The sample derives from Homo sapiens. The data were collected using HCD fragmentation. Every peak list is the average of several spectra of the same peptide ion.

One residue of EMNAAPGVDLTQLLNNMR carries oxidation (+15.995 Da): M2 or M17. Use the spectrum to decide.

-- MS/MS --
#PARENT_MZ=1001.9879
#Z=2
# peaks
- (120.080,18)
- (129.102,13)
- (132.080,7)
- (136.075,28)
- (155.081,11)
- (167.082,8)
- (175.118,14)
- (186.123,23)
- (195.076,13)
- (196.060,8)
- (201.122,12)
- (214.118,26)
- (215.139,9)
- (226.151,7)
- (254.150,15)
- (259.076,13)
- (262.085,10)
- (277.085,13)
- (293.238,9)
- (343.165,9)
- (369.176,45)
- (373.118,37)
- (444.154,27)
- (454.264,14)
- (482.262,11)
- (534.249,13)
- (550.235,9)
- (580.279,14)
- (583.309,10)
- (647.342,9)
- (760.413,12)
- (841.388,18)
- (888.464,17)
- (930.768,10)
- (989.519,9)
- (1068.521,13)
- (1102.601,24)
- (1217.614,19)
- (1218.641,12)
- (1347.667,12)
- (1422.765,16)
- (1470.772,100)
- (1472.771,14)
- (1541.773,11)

The ion evidence from y(9) at 1102.601, y(10) at 1217.614 and y(13) at 1470.772 matches a modified M2 and not a modification on M17. The modified site is M2, giving EM[+15.9949]NAAPGVDLTQLLNNMR.

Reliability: 99%
Explained peaks: 155.081: internal PG; 175.118: y(1); 215.139: internal LT; 254.150: internal PGV; 259.076: b(2)-H2O; 262.085: internal M[+15.9949]N; 277.085: b(2); 369.176: internal PGVD; 373.118: b(3)-H2O; 444.154: b(4)-H2O; 482.262: internal PGVDL; 534.249: y(4); 583.309: internal PGVDLT; 647.342: y(5); 760.413: y(6); 888.464: y(7); 989.519: y(8); 1102.601: y(9); 1217.614: y(10); 1470.772: y(13); 1541.773: y(14)